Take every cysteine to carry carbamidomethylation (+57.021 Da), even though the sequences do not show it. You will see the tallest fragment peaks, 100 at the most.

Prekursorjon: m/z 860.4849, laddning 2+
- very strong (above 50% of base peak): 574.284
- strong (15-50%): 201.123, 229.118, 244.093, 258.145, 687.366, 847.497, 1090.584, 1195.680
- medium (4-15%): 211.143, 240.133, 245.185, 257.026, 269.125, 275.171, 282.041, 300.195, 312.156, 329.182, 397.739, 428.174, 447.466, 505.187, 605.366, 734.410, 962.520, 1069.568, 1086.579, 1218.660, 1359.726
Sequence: AIAHVLEIDQQGTVIL
Certainty: 90%
Monoisotopic mass: 1718.9567 Da; Precursor error: -0.8 ppm; Intensity explained: 27%; Bonds covered: 7 of 15; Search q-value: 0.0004; Protein: Homoserine kinase (thrB, B1XLE7); Measured neutral mass: 1718.955 Da
Ions assigned:
847.497: b8
1090.584: b10
258.145: internal-GTV
734.410: b7
962.520: b9
245.185: y2
605.366: b6
1218.660: b11
240.133: internal-GTV-H2O

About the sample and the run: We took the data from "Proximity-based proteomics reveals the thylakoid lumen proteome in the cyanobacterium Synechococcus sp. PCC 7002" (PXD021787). The study covers Synechococcus sp. and Picosynechococcus sp. PCC 7002. Recorded for this sample: strain: PCC 7002; material: cells; medium: A+ medium, 37 °C, continuous light; treatment: biotin-phenol 2.5 mM 30 min then H2O2 10 mM 1 min (APEX2 labelling); extract: streptavidin enrichment of biotinylated proteins, on-bead trypsin digest. Proteins were digested with trypsin. MS instrument: Q Exactive HF-X. The software merged each recognised isotope cluster into one peak at charge 1.